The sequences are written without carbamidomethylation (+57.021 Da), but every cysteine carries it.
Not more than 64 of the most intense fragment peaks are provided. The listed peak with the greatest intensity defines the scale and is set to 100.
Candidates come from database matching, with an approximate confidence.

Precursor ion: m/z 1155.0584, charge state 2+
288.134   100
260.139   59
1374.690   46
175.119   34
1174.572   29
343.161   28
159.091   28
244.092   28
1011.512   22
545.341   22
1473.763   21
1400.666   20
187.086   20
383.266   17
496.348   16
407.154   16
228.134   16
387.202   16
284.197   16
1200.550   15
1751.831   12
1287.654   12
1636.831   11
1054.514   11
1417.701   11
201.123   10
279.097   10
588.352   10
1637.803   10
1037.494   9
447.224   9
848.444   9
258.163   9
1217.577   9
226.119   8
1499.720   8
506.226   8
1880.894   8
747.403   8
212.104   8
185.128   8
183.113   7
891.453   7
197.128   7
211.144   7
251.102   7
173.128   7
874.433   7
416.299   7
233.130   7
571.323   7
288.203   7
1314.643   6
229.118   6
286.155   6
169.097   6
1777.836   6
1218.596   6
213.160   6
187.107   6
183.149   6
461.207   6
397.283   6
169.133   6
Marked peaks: -
Peptide matches: unassigned
Observed mass: 2308.102 Da

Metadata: Protease for the digest: trypsin. Peptide fragmentation: HCD.